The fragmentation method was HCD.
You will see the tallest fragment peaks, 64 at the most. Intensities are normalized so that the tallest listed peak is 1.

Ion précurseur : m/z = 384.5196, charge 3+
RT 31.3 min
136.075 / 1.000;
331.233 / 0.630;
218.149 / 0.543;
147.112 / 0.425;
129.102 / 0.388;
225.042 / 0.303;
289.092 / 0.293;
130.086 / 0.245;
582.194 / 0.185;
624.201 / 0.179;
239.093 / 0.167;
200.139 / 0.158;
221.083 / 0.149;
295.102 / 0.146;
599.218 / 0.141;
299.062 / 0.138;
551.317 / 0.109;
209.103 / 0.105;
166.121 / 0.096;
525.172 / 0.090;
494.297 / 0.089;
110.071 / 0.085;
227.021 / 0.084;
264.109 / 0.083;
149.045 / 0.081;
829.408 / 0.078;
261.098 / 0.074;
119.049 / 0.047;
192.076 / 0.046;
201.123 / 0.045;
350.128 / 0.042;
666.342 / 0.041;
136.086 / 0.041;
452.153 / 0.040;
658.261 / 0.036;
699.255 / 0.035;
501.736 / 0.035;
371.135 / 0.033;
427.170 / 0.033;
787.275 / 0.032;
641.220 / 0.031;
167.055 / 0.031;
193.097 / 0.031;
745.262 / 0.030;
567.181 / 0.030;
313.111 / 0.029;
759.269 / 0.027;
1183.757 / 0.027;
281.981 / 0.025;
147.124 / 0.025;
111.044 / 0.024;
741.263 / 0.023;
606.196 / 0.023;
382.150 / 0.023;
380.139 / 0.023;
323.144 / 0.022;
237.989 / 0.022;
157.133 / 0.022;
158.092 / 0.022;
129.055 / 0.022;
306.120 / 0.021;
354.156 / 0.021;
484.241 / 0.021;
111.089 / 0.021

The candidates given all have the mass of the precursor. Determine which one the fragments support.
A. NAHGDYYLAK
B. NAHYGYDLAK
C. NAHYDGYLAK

C, namely NAHYDGYLAK. The b and y ions that match come to 8 for A, 7 for B and 10 for C.

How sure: 0.99
Ions assigned: 110.071 immonium H; 129.102 y1-H2O; 130.086 y1-NH3; 136.075 immonium Y; 147.112 y1; 158.092 a2; 166.121 y3^2; 200.139 y2-H2O; 201.123 y2-NH3; 209.103 AH internal; 218.149 y2; 306.120 b3-NH3; 323.144 b3; 331.233 y3; 494.297 y4; 551.317 y5; 658.261 b6; 666.342 y6; 829.408 y7